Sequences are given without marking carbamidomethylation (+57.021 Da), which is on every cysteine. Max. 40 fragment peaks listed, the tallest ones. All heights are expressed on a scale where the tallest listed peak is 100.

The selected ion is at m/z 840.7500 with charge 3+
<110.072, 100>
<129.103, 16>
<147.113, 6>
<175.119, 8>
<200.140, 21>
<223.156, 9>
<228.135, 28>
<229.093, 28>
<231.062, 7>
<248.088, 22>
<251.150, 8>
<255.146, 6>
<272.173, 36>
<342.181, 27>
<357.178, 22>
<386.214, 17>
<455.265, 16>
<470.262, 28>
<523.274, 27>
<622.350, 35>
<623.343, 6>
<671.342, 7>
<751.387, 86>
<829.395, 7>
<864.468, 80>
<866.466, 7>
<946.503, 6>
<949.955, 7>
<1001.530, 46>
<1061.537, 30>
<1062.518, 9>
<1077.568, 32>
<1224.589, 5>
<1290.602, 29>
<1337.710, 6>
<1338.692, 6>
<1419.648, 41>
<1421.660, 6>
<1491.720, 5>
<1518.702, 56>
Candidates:
#1 AALIREYEDNDEVHIEVHNPR selected as M+1 (probable, 90%)
Modified residues: none
Cleavages seen: 13 of 20
From protein: Cleavage and polyadenylation specificity factor subunit 3 (CPSF3, Q9UKF6)
Protein positions: 429-449
Organism: Homo sapiens
Residues the ladder does not order: A2-E8, N10-D11
Labelled peaks: 175.12 is y1+ +R, 272.17 is y2+ +P, 386.21 is y3+ +N, 523.27 is y4+ +H, 622.35 is y5+ +V, 751.39 is y6+ +E, 864.47 is y7+ +I, 1001.53 is y8+ +H, 1224.59 is y20++, 946.50 is b8+, 1061.54 is b9+ +D, 1290.60 is b11+ +ND, 1419.65 is b12+ +E, 1518.70 is b13+ +V, 255.15 is y2-NH3+, 223.16 is int HI-CO, 251.15 is int HI, 110.07 is immonium H

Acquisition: Taxonomy: Homo sapiens. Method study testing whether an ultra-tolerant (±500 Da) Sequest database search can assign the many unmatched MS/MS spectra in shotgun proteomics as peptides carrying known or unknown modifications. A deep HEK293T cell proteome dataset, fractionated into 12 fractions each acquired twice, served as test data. Conditions of this sample: strain: HEK293T; material: cells; method: Q Exactive, data-dependent MS/MS. Peptides were generated by digestion with trypsin. The experiment used HCD for fragmentation.